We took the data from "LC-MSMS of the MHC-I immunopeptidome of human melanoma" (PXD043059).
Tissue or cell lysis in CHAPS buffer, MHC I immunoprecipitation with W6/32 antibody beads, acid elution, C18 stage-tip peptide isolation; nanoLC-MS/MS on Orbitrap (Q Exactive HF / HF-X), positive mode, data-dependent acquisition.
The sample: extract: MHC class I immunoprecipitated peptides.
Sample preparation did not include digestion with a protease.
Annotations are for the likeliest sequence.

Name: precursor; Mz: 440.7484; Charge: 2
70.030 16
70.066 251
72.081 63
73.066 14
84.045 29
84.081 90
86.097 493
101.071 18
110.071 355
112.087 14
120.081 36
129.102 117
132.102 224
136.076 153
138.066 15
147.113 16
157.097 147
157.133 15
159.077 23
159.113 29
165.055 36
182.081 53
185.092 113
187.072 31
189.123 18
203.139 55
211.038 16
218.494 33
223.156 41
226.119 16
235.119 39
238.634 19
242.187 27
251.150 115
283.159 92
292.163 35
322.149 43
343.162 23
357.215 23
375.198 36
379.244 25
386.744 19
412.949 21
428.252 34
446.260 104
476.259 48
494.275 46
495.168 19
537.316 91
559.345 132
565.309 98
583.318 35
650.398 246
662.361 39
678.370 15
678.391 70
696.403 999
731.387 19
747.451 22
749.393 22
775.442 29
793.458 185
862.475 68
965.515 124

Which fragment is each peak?
132.10 y1 +L, 203.14 y2 +A, 446.26 y4 +KD, 559.35 y5 +L, 696.40 y6 +H, 793.46 y7 +P, 185.09 b2 +SP, 322.15 b3 +H, 749.39 b7, 375.20 b7++, 428.25 y4-H2O, 678.39 y6-H2O, 775.44 y7-H2O, 731.39 b7-H2O, 157.10 a2, 159.08 int(DA-CO), 187.07 int(DA), 223.16 int(HL-CO), 235.12 int(PH), 242.19 int(LK), 251.15 int(HL), 357.22 int(LKD), 379.24 int(HLK), 494.28 int(HLKD), 662.36 int(PHLKDA), 70.07 Imm-P, 84.08 Imm-K-NH3, 86.10 Imm-L/I, 110.07 Imm-H

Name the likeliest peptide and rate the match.
SPHLKDAL (very high)

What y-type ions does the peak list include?
y1, y2, y4, y5, y6 and y7.